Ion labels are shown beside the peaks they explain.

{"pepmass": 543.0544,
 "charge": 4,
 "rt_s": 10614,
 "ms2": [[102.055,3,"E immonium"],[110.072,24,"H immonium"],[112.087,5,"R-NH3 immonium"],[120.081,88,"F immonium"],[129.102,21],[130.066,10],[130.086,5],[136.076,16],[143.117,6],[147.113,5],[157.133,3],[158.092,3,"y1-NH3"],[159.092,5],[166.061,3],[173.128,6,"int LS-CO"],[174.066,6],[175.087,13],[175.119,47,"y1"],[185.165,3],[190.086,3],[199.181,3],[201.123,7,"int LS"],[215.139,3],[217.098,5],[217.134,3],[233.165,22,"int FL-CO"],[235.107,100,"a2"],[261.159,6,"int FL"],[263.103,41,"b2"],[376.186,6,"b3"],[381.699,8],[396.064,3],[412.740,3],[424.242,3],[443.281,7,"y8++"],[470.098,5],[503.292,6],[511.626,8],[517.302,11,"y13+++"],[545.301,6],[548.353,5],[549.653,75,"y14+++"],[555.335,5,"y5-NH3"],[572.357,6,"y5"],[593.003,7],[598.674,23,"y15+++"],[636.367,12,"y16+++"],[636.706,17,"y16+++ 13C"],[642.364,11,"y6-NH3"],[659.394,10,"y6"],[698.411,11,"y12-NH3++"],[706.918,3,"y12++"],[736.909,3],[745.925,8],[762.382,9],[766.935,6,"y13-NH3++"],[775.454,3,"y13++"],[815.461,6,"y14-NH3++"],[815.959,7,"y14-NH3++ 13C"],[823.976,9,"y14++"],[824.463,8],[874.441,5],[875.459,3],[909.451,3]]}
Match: DFLFPHLREEILSGALRR, 0.99
Mass error: +1.4 ppm | Share of listed intensity explained: 74% | Backbone bonds with an ion: 9 of 17 | Protein match: Rab3 GTPase-activating protein non-catalytic subunit (RAB3GAP2, Q9H2M9) | Protein positions: 19-36 | Organism: Homo sapiens | Measured neutral mass: 2168.188 Da

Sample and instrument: Derived from Homo sapiens. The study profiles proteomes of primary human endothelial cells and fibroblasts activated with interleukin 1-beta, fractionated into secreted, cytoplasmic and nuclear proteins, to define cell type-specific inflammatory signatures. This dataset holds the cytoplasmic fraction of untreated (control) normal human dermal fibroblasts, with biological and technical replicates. Experimental condition: material: primary fibroblasts; treatment: untreated control; extract: cytoplasmic fraction; method: LC-MS/MS data-dependent, Q Exactive, label-free. Protease for the digest: trypsin. MS/MS fragmentation: HCD.